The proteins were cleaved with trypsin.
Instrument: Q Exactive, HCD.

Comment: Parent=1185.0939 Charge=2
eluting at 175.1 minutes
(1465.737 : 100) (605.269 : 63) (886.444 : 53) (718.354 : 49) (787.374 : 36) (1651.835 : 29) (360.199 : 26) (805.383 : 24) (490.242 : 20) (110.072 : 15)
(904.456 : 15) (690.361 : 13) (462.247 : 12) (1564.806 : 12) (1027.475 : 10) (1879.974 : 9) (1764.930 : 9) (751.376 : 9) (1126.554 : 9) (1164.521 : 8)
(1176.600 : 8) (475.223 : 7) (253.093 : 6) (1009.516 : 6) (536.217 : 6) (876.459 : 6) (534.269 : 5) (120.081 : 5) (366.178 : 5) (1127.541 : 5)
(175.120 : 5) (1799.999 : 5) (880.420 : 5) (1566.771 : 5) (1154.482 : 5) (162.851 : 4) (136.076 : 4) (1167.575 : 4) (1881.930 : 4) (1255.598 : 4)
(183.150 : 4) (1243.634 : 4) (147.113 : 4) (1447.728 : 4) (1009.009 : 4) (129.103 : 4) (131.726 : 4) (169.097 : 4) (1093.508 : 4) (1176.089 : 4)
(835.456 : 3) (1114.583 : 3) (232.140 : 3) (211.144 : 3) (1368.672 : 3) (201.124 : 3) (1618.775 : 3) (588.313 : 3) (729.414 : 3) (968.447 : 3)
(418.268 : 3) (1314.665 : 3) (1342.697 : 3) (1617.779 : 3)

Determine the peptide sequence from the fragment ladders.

Precursor m/z 1185.0939, charge 2+, neutral mass 2368.173 Da.

y series read C-terminus first; origin at water plus a proton (19.018):
y1 175.120: +156.102 = R
y2 232.140: +57.020 = G
y3 360.199: +128.059 = Q
y4 475.223: +115.024 = D
y5 588.313: +113.090 = L/I
y6 751.376: +163.063 = Y
y7 880.420: +129.044 = E
y8 1027.475: +147.055 = F
y9 1126.554: +99.079 = V
y10 1255.598: +129.044 = E
y11 1368.672: +113.074 = L/I
y12 1465.737: +97.065 = P
y13 1564.806: +99.069 = V
y14 1651.835: +87.029 = S
y15 1764.930: +113.095 = L/I
Going from the last y ion to the whole peptide (MH+): 604.25 = a stretch that the mass alone does not identify

Take a proton (1.007) as the start and read the b series from the N-terminus:
b? 490.242: +489.235 = a stretch that the mass alone does not identify
b? 605.269: +115.027 = D
b? 718.354: +113.085 = L/I
b? 805.383: +87.029 = S
b? 904.456: +99.073 = V
b? 1114.583: +210.127 = possibly L/I + P (order not shown)
b? 1243.634: +129.051 = E
b? 1342.697: +99.063 = V

Together the steps give (489.235 Da)DLSVPLEVFEYLDQGR, with each open stretch written as its mass. Read L as L or I.

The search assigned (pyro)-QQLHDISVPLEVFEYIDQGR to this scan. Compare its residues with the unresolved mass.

Gap 489.235 -> (pyro)-QQLH (489.234)
Whole peptide: calculated 2368.170 Da, measured 2368.173.

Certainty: 99%
Annotated peaks:
175.12  y1 +R
232.14  y2 +G
360.20  y3 +Q
475.22  y4 +D
588.31  y5 +I
751.38  y6 +Y
880.42  y7 +E
1027.48  y8 +F
1126.55  y9 +V
1255.60  y10 +E
1368.67  y11 +L
1465.74  y12 +P
1564.81  y13 +V
1651.84  y14 +S
1764.93  y15 +I
1009.01  y17(2+) +HD
490.24  b4
605.27  b5 +D
718.35  b6 +I
805.38  b7 +S
904.46  b8 +V
1114.58  b10 +PL
1243.63  b11 +E
1342.70  b12 +V
1447.73  y12-18
787.37  b7-18
886.44  b8-18
462.25  a4
690.36  a6
876.46  a8
1176.09  prec-18(2+)
183.15  internal PL-28
201.12  internal IS
211.14  internal PL
253.09  internal HD
366.18  internal LHD
110.07  imm. H
120.08  imm. F
136.08  imm. Y
1009.52  y17(2+) isotope
1176.60  prec-18(2+) isotope